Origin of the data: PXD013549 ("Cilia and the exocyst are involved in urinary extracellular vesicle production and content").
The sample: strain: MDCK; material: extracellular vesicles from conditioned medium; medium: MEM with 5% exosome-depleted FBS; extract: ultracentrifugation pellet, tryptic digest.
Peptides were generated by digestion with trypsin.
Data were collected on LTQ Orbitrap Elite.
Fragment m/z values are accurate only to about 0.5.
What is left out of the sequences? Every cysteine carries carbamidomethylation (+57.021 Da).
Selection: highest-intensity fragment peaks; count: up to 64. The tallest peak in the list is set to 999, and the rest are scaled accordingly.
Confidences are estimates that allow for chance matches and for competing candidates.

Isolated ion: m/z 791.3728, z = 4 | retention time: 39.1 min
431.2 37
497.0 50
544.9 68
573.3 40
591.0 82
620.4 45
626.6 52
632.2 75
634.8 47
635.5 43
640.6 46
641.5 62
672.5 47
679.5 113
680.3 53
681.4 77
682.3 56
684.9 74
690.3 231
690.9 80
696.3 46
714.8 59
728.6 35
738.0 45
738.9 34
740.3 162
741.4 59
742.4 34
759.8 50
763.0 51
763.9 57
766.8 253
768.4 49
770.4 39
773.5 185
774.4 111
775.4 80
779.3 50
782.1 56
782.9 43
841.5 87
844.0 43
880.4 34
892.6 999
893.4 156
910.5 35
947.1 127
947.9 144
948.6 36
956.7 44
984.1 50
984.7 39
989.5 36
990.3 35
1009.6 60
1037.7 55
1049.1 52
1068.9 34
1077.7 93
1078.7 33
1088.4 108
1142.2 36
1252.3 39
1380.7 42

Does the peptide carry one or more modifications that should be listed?
Nope.

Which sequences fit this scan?
* VPQGSKDPAEGGGAQPEEAPGDGDKPEETQGK: 0.99

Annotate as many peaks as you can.
y17++ at 892.6, b15++ at 690.3, y18-NH3++ or y18-H2O++ at 947.9, y13++ at 679.5, y10 at 1088.4, y22++ at 1077.7, b13++ at 591.0, b10 at 1009.6, y21++ at 1049.1, y16++ at 844.0, b9 at 880.4

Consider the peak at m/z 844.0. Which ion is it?
The peak at m/z 844.0 comes from y16++, that is, the last 16 residues (EEAPGDGDKPEETQGK), charge 2+.

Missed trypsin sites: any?
The chain stayed uncut after K6, which makes 1.

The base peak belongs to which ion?
You are looking at y17++ at m/z 892.6, which corresponds to the last 17 residues (PEEAPGDGDKPEETQGK), charge 2+.